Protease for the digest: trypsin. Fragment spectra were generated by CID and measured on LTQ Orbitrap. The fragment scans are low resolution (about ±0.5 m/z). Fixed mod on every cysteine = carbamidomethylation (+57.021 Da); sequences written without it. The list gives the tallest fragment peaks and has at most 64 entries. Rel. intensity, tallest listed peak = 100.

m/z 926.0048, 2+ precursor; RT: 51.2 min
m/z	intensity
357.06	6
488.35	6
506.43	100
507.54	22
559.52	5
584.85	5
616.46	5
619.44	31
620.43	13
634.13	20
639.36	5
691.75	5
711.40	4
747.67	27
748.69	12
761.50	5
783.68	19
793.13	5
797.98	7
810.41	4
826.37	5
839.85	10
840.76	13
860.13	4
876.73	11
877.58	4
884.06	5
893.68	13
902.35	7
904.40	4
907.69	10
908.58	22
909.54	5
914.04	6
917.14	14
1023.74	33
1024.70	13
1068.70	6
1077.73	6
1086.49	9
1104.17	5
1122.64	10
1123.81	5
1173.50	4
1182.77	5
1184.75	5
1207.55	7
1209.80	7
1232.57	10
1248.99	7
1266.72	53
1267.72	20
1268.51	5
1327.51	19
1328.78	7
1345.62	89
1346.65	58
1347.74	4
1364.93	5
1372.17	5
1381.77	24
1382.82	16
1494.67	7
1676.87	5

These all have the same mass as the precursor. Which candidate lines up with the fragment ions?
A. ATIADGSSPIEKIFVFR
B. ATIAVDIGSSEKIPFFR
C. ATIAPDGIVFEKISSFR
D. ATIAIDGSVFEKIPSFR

Answer: D, ATIAIDGSVFEKIPSFR. b and y ions matched in the spectrum: 7 for A, 9 for B, 7 for C and 21 for D.

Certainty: 0.99
What each peak is: 488.35 = y4-H2O, 506.43 = y4, 507.54 = y4 isotope, 619.44 = y5, 620.43 = y5 isotope, 634.13 = y11(2+), 711.40 = b8-H2O, 747.67 = y6, 748.69 = y6 isotope, 783.68 = y14(2+), 810.41 = b9-H2O, 839.85 = y15(2+), 876.73 = y7, 877.58 = y7 isotope, 917.14 = prec-H2O(2+), 1023.74 = y8, 1024.70 = y8 isotope, 1086.49 = b11-H2O, 1122.64 = y9, 1123.81 = y9 isotope, 1209.80 = y10, 1232.57 = b12, 1266.72 = y11, 1267.72 = y11 isotope, 1328.78 = b13-NH3, 1345.62 = b13, 1346.65 = b13 isotope, 1381.77 = y12, 1382.82 = y12 isotope, 1494.67 = y13, 1676.87 = b16